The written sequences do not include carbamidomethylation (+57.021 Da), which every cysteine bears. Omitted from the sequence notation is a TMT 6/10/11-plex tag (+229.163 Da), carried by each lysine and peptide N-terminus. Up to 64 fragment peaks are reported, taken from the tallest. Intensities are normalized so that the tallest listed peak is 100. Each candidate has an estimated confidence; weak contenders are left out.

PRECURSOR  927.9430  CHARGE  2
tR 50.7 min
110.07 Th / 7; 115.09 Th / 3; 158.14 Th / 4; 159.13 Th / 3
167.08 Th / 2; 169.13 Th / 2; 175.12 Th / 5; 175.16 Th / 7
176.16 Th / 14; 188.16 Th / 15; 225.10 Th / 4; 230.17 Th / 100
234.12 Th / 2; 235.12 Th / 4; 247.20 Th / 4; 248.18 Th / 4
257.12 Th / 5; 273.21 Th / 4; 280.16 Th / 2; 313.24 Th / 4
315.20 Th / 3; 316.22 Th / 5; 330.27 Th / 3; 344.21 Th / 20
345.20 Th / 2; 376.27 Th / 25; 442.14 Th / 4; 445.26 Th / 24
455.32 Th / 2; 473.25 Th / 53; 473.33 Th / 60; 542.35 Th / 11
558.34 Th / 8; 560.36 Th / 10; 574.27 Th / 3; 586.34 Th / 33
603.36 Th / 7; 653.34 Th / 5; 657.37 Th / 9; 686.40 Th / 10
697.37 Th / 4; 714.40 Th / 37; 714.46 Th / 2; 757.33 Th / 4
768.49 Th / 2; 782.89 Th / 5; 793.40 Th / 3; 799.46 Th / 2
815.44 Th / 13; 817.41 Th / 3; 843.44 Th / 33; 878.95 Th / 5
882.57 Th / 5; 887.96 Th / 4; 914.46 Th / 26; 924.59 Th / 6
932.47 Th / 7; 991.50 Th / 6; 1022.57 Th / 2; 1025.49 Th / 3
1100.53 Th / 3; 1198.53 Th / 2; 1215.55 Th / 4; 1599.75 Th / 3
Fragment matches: 376.27: y1, 473.33: y2, 344.21: b1, 473.25: b2, 586.34: b3, 714.40: b4, 843.44: b5, 1100.53: b7, 1215.55: b8, 455.32: y2-H2O, 542.35: y3-H3PO4, 657.37: y4-H3PO4, 817.41: y5-H3PO4, 914.46: y6-H3PO4, 697.37: b4-NH3, 1198.53: b8-NH3, 316.22: a1, 445.26: a2, 558.34: a3, 686.40: a4, 815.44: a5, 878.95: precursor-H3PO4^2, 230.17: cleaved tag
Best match: NELQEPCDS(+79.97)PK (0.99)
Modifications: phosphorylation on S9; Molecular formula: C69[13C]8H126N17[15N]2O29PS; Calculated mass: 1853.8636 Da; Error: +4.2 ppm; Intensity explained: 72%; Bond coverage: 9 of 10; Protein match: Pre-mRNA cleavage complex 2 protein Pcf11 (PCF11, O94913); Location: 1512-1522; Precursor neutral mass: 1853.871 Da

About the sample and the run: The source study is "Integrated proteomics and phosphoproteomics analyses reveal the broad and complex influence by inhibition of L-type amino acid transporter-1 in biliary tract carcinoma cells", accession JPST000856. The sample was taken from Homo sapiens. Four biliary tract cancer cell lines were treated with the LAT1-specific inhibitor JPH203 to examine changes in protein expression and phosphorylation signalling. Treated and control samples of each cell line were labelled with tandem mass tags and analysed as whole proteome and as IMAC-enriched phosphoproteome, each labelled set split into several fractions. The protein sample was treated with trypsin for digestion. Instrument used: Q Exactive.